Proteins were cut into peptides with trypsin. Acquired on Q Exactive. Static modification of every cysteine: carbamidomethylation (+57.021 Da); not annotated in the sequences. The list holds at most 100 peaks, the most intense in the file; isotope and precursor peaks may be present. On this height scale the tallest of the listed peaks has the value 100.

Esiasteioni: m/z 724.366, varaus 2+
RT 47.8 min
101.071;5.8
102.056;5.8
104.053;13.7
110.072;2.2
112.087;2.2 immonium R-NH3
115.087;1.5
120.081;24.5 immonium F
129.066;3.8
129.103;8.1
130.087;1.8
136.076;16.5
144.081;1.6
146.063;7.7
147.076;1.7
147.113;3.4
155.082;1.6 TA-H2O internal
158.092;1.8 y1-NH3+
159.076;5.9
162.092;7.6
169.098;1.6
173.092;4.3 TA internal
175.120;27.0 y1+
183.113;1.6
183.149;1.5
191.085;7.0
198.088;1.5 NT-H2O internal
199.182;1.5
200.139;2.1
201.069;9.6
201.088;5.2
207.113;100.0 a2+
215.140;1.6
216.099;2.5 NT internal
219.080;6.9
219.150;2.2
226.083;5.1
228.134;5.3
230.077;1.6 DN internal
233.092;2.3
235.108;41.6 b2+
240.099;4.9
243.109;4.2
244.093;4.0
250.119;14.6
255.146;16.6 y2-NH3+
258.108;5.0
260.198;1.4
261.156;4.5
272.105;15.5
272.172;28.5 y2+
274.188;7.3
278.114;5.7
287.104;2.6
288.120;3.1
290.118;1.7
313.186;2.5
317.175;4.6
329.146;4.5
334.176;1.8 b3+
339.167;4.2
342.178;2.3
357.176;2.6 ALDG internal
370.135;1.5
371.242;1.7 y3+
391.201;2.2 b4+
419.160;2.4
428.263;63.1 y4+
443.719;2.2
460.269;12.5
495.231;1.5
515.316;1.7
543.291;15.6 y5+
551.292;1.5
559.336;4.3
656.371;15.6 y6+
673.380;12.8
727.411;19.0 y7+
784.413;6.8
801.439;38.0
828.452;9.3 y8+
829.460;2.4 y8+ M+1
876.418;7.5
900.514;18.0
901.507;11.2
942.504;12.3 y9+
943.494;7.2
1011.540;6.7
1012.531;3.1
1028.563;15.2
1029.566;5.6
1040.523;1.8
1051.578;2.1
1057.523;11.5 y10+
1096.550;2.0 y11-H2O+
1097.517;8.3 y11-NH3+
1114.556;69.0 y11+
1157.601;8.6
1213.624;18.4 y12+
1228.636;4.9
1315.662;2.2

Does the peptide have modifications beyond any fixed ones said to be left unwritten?
None.

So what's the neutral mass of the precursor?
1446.717 Da, from (m/z − 1.00728) × 2.

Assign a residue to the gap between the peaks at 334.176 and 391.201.
For a gap of 57.025, the match is glycine (G), with residue mass 57.021.

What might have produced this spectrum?
SFVGDNTALDGVPR
Probability correct: 99%
Alternatives: none